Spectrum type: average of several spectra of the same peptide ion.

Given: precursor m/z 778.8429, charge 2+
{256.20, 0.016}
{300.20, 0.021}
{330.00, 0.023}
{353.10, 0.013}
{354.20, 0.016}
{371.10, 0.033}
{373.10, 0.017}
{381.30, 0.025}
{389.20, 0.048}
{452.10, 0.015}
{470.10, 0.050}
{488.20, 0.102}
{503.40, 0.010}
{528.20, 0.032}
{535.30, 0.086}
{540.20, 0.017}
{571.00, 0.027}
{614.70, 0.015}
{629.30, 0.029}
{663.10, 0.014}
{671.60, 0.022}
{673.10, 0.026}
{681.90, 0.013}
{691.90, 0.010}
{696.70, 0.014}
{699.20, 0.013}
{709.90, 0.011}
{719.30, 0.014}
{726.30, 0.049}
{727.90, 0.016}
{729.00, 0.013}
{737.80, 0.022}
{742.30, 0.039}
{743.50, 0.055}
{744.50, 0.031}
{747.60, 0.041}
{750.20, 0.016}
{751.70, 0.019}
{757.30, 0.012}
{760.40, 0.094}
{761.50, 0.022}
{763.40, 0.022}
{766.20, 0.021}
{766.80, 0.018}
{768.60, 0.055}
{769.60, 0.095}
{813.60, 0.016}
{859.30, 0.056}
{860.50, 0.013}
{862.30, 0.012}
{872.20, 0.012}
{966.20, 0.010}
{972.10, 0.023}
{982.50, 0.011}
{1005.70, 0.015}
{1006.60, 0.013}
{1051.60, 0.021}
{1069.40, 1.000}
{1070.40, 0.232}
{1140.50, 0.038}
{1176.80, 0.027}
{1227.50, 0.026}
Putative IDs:
* VDDSAPLDDTFM[+15.9949]SK [99%]
PTMs: oxidation on M12; Calculated monoisotopic mass: 1555.6712 Da; Matched intensity: 66%; Backbone bonds with an ion: 7 of 13; Source protein: Nucleoporin nup189 (nup189, Q9UTK4); Species: Schizosaccharomyces pombe; Order not shown by the fragments: V1-D3, P6-L7, M12-K14
Assigned peaks: 381.30: y3; 528.20: y4; 629.30: y5; 859.30: y7; 1069.40: y9; 535.30: y9++; 1140.50: y10; 1227.50: y11; 330.00: b3; 488.20: b5; 726.30: y6-H2O; 1051.60: y9-H2O; 470.10: b5-H2O; 389.20: a4; 769.60: parent-H2O++; 1070.40: y9 iso1

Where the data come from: The sample analysed here came from Schizosaccharomyces pombe. Peptide fragmentation: CID. Fragment masses are of low resolution, good to about 0.5 m/z.